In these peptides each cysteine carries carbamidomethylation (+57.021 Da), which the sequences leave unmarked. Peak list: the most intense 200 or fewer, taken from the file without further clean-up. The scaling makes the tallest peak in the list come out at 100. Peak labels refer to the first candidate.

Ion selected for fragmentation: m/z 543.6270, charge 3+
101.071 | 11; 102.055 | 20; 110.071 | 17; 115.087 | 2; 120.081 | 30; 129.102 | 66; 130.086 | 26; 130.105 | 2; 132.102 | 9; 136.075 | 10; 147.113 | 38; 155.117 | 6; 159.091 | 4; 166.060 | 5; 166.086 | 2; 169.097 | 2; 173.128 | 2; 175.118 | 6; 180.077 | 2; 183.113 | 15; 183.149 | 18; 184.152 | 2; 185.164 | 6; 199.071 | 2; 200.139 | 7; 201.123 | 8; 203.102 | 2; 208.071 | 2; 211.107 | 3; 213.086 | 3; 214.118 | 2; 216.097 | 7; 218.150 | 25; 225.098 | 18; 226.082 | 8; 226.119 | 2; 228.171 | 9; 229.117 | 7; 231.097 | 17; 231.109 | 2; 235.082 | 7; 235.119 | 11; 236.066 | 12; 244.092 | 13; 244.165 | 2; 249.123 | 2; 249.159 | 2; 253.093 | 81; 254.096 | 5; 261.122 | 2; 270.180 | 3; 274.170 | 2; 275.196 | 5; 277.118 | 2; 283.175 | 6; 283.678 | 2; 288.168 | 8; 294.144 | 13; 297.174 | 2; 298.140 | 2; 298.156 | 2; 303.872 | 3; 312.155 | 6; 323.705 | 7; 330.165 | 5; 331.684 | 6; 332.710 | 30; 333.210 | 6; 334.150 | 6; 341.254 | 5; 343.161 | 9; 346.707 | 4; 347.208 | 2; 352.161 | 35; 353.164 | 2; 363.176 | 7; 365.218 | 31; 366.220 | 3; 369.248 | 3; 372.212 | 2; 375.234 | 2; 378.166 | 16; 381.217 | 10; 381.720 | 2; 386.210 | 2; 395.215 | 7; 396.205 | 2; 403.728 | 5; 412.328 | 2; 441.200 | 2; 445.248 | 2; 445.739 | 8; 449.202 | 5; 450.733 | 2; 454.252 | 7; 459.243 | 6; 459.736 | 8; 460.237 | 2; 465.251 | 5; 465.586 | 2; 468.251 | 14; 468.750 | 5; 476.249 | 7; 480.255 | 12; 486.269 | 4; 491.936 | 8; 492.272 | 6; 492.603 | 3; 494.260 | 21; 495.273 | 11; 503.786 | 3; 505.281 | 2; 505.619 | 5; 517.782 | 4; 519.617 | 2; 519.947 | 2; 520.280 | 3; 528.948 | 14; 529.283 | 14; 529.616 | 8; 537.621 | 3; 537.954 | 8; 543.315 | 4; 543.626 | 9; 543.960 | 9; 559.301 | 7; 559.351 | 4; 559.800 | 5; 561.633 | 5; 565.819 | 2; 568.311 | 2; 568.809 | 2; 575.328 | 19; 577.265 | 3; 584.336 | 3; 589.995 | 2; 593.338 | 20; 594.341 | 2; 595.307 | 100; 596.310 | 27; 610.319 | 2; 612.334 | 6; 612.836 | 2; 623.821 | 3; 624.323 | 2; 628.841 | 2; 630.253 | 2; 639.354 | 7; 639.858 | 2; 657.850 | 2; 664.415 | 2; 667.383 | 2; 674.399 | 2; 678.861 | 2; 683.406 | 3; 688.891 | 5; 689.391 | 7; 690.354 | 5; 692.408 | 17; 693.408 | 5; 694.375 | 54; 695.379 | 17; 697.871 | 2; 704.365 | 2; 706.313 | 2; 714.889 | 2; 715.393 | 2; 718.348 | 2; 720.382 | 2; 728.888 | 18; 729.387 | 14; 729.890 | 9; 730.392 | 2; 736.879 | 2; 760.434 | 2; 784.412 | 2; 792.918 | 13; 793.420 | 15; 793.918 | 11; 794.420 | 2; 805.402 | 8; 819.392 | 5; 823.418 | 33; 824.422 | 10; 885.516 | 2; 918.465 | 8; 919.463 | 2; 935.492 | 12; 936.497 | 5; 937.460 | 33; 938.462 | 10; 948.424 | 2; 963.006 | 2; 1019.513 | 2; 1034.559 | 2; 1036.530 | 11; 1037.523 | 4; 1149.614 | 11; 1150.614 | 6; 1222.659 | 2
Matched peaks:
mz,ion
595.307,y5
253.093,b2
129.102,y1-H2O
694.375,y6
147.113,y1
352.161,b3
937.460,y8
823.418,y7
365.218,y3
120.081,immonium F
596.310,y5 13C
130.086,y1-NH3
218.150,y2
494.260,y4
102.055,immonium E
593.338,b5
575.328,b5-H2O
225.098,a2
231.097,int TE
110.071,immonium H
692.408,b6
695.379,y6 13C
378.166,int TEF
183.113,y3++
468.251,b8++
244.092,int NE
480.255,b4
935.492,b8
1149.614,y10
1036.530,y9
938.462,y8 13C
824.422,y7 13C
343.161,int VNE
228.171,int VK
543.960,precursor+++ 13C
543.626,precursor+++
459.736,b8-NH3++
918.465,b8-NH3
201.123,y2-NH3
226.082,int NE-H2O
537.954,precursor-NH3+++
805.402,y7-H2O
288.168,b5-H2O++
476.249,y4-H2O
216.097,int NE-CO
200.139,y2-H2O
395.215,b7-NH3++
639.354,y11++
235.082,b2-H2O
229.117,int EV
689.391,y12++ 13C
559.301,b10-H2O++
312.155,int EVT-H2O
459.243,b8-H2O++
1150.614,y10 13C
334.150,b3-H2O
449.202,int TEFA
254.096,b2 13C
688.891,y12++
693.408,b6 13C
936.497,b8 13C
403.728,b7++
559.800,b10-H2O++ 13C
330.165,int EVT
468.750,b8++ 13C
341.254,int VKL
517.782,b9++
346.707,b6++
366.220,y3 13C
211.107,int EV-H2O
213.086,int TE-H2O
623.821,b11-H2O++
537.621,precursor-H2O+++
214.118,int VN
353.164,b3 13C
297.174,b5++
130.105,y1-H2O 13C
505.281,y13+++
624.323,b11-H2O++ 13C
347.208,y3-H2O
203.102,int TE-CO
919.463,b8-NH3 13C
460.237,b8-NH3++ 13C
674.399,b6-H2O
568.311,b10++
277.118,int EF
594.341,b5 13C
298.156,y5++
639.858,y11++ 13C
249.123,int EF-CO
664.415,a6
1034.559,b9
568.809,b10++ 13C
Candidates: {"DHVKLVNEVTEFAK": "99%"}
Modifications: none
Theoretical neutral mass: 1627.8570 Da
Precursor error: +1.3 ppm
Matched intensity: 69%
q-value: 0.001
Protein: Albumin (ALB, P02768)
Termini: one end was not made by the enzyme
Stretches of unproven order: none

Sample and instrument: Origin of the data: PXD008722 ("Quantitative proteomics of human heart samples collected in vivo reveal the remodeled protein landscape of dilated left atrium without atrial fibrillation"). Taxon: Homo sapiens. Sample details: material: right atrium biopsy; clinical group: mitral valve regurgitation; fraction: 4. Enzymatic digestion was performed using trypsin. Run on Q Exactive, fragmented with HCD.